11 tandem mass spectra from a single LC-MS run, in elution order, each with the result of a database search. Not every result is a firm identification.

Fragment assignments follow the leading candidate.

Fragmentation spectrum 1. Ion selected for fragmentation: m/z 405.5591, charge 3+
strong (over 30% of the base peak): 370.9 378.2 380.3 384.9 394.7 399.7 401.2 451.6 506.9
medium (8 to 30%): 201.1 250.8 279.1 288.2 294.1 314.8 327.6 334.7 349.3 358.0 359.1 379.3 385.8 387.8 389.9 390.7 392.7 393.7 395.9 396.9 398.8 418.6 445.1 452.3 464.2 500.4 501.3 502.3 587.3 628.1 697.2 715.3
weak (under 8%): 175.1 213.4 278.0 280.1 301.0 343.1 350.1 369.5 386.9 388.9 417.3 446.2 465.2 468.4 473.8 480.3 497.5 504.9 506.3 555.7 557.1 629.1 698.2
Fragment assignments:
  175.1 y1
  288.2 y2
  401.2 y3
  500.4 y4
  250.8 y4²⁺
  587.3 y5
  294.1 y5²⁺
  557.1 b5
  279.1 b5²⁺
  628.1 b6
  314.8 b6²⁺
  715.3 b7
  358.0 b7²⁺
  464.2 b9²⁺
  349.3 b7-H2O²⁺
  398.8 b8-H2O²⁺
  399.7 prec-H2O³⁺
  629.1 b6 13C
Peptide candidates:
* (cam)-AGHYAASVIIR 30%
* AGH(cam)YAASVIIR 20%
The fragments leave the site open.
Neutral mass: 1213.655 Da

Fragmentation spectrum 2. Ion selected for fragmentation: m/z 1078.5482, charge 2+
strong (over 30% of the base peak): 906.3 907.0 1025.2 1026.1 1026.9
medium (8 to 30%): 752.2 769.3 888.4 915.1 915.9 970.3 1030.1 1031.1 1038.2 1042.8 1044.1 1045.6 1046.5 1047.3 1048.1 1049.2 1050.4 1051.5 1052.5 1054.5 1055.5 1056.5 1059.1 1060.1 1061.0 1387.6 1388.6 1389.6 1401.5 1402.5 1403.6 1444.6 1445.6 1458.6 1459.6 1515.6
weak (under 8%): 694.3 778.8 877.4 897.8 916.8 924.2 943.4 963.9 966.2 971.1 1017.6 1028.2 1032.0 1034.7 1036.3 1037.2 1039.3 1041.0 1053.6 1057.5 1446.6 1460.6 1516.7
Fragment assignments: nothing assigned
Peptide candidates: unidentified
Neutral mass: 2155.082 Da

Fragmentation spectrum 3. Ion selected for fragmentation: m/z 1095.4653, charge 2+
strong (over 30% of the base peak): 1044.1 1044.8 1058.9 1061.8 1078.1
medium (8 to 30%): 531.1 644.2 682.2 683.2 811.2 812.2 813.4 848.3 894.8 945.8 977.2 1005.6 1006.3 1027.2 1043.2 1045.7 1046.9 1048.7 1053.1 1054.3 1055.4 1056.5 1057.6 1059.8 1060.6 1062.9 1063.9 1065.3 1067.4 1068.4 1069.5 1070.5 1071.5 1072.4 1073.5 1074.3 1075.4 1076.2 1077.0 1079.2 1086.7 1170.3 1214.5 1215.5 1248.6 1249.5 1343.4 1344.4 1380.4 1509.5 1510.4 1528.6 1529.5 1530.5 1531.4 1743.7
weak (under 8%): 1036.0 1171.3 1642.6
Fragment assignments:
  682.2 y6
  811.2 y7
  1528.6 y13
  848.3 b7
  977.2 b8
  531.1 b4-H2O
  644.2 b5-H2O
Peptide candidates:
* (cam)-NEFTLGEEC(cam)ELETM(ox)TGEK 35%
Neutral mass: 2188.916 Da

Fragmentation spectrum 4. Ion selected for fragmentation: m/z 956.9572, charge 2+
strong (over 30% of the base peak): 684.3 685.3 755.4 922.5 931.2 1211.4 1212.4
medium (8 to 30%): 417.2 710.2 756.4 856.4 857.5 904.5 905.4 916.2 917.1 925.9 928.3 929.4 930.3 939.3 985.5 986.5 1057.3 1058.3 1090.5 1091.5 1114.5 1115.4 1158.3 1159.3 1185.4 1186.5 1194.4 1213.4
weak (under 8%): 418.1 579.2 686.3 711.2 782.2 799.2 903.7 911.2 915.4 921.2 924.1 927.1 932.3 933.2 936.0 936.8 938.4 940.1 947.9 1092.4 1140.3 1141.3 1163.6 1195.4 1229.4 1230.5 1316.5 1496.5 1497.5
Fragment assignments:
  417.2 y3
  684.3 y6
  755.4 y7
  856.4 y8
  985.5 y9
  1114.5 y10
  1185.4 y11
  1316.5 y12
  799.2 b7
  928.3 b8
  1057.3 b9
  1158.3 b10
  1229.4 b11
  1496.5 b14
  579.2 b5-H2O
  710.2 b6-H2O
  782.2 b7-NH3
  911.2 b8-NH3
  1140.3 b10-H2O
  1211.4 b11-H2O
  947.9 prec-H2O²⁺
  418.1 y3 13C
  685.3 y6 13C
  756.4 y7 13C
  857.5 y8 13C
  986.5 y9 13C
  1058.3 b9 13C
  1115.4 y10 13C
  1141.3 b10-H2O 13C
  1159.3 b10 13C
  1186.5 y11 13C
  1212.4 b11-H2O 13C
  1230.5 b11 13C
  1497.5 b14 13C
Peptide candidates:
* (cam)-YFAGTMAEETAPAVLER 65%
Neutral mass: 1911.900 Da

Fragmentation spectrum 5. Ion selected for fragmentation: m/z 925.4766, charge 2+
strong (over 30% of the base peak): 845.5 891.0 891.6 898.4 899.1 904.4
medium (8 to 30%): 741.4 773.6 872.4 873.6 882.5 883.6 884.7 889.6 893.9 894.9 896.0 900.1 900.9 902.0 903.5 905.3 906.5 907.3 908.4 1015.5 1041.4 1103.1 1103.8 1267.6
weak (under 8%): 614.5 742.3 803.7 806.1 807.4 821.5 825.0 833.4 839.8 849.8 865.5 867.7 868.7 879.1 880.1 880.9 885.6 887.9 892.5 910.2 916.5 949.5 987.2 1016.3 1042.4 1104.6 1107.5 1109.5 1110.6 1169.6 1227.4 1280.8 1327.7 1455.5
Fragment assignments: nothing assigned
Peptide candidates: unassigned
Neutral mass: 1848.939 Da

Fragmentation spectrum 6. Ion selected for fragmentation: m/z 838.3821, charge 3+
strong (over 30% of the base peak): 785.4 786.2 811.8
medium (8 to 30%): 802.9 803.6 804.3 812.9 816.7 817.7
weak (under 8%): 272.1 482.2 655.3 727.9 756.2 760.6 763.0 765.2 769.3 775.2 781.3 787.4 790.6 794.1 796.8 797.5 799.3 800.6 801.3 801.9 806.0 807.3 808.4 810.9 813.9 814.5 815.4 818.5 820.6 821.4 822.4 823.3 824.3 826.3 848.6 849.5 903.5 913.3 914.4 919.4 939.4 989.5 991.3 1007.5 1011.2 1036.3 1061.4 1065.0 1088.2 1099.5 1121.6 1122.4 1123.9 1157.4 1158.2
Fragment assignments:
  272.1 y2
  482.2 y4
  799.3 y7
  913.3 y8
  1099.5 y9
  769.3 b8
  781.3 y7-H2O
Peptide candidates:
* (cam)-AALAQAADC(cam)EVEQWNSDDPIPR 30%
Neutral mass: 2512.124 Da

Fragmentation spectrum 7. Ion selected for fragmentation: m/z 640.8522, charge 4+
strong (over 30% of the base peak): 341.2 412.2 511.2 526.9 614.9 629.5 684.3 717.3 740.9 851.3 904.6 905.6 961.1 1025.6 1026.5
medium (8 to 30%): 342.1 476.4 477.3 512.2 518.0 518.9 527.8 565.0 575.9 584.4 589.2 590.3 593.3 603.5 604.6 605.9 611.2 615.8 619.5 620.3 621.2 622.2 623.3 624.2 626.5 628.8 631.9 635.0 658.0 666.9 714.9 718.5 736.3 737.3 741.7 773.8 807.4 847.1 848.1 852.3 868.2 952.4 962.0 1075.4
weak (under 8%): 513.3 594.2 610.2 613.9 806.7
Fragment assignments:
  341.2 y3
  412.2 y4
  511.2 y5
  868.2 y8
  584.4 y10²⁺
  635.0 y11²⁺
  806.7 y20³⁺
  847.1 b14²⁺
  904.6 b15²⁺
  961.1 b16²⁺
  1025.6 b17²⁺
  684.3 b17³⁺
  1075.4 b18²⁺
  717.3 b18³⁺
  740.9 b19³⁺
  623.3 y6-NH3
  736.3 y18³⁺ or y7-NH3
  512.2 y5 13C
Peptide candidates:
* AAVLWELHKPFTIE(cam)DIEVAPPK 45%
* AAVLWELHKPFTIED(cam)IEVAPPK 15%
* AAVLWELH(cam)KPFTIEDIEVAPPK 15%
* (cam)-AAVLWELHKPFTIEDIEVAPPK 5%
The fragments leave the site open.
Neutral mass: 2559.380 Da

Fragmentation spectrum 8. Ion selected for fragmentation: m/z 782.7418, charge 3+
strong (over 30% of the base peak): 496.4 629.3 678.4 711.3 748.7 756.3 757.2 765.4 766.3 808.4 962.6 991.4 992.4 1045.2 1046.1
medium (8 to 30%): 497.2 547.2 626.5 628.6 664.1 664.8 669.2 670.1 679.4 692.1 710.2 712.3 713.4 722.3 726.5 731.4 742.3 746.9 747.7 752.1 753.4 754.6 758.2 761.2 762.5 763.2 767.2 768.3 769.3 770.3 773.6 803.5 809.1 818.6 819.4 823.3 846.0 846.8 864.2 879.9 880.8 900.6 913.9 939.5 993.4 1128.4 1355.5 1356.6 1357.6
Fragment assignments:
  547.2 y5
  710.2 y6
  823.3 y7
  991.4 y9
  496.4 y9²⁺
  1045.2 y18²⁺
  742.3 b6
  1128.4 b9
  628.6 b10²⁺
  1355.5 b11
  678.4 b11²⁺
  762.5 b13²⁺
  900.6 b15²⁺
  753.4 b13-H2O²⁺
  992.4 y9 13C
Peptide candidates:
* (cam)-SLGQWLQEEKVPAIYGVDTR 70%
Neutral mass: 2345.204 Da

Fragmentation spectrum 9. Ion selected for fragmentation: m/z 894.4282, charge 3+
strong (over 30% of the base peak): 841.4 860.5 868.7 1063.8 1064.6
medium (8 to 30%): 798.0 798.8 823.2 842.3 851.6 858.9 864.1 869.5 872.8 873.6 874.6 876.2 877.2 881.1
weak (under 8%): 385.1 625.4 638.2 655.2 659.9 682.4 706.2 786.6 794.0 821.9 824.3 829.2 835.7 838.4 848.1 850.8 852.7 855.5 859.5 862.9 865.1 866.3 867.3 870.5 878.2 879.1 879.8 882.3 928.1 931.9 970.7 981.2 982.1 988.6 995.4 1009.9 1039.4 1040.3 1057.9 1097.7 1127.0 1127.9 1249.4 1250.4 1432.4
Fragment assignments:
  706.2 y6
  1039.4 y8
  625.4 y10²⁺
  682.4 y11²⁺
  864.1 y14²⁺
  970.7 y17²⁺
  655.2 b6
  841.4 b8
  659.9 b13²⁺
  821.9 b16²⁺
  988.6 b18²⁺
  842.3 b8 13C
Peptide candidates:
* (cam)-LQGDALSVGGYEANPIFWEEVSDK 40%
Neutral mass: 2680.263 Da

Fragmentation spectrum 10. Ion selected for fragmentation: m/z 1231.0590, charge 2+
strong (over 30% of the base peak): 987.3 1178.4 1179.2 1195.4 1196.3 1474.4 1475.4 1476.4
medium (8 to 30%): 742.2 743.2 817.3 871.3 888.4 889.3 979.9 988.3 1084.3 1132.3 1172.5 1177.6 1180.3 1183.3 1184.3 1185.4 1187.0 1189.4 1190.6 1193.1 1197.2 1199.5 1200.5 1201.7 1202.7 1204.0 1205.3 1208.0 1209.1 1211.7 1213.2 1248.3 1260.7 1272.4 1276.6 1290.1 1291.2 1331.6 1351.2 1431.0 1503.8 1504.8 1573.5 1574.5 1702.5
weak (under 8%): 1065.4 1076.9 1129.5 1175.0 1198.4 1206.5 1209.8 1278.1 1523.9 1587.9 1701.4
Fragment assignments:
  1474.4 y11
  1573.5 y12
  1701.4 y14
  1129.5 y19²⁺
  817.3 b7
  888.4 b8
  987.3 b9
  1084.3 b10
  742.2 b6-H2O
  871.3 b8-NH3
  889.3 b8 13C
  988.3 b9 13C
  1475.4 y11 13C
  1574.5 y12 13C
Peptide candidates:
* (cam)-FLQNSLGAVPSPFDC(cam)YLC(cam)C(cam)R 35%
Neutral mass: 2460.103 Da

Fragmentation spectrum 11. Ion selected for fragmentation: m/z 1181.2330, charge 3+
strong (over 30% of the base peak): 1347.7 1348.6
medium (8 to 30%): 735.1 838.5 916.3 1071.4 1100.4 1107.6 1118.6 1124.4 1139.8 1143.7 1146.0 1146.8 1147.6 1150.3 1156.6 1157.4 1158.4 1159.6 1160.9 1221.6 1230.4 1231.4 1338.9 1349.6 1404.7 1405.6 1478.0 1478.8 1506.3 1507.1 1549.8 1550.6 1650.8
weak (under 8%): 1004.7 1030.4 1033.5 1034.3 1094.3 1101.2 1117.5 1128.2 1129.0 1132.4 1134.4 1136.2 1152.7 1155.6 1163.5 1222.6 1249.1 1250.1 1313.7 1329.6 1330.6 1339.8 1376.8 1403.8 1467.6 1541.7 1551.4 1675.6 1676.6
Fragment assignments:
  916.3 y7
  1230.4 y10
  1329.6 y11
  1650.8 y14
  1347.7 y23²⁺
  1478.0 y25²⁺
  1506.3 y26²⁺
  1549.8 y27²⁺
  1033.5 y27³⁺
  1071.4 y28³⁺
  1100.4 y29³⁺
  735.1 b7
  1156.6 b21²⁺
  1249.1 b23²⁺
  1313.7 b24²⁺
  1231.4 y10 13C
  1330.6 y11 13C
Peptide candidates:
* (cam)-DASLSGFLPSFQHFATQAIHVGQEPEQWNSR 25%
* D(cam)ASLSGFLPSFQHFATQAIHVGQEPEQWNSR 5%
The fragments leave the site open.
Neutral mass: 3540.677 Da

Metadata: The sample: material: liver. Proteolysis was carried out with trypsin. Fragmentation was done with CID. Expect fragment mass errors of up to 0.5 m/z.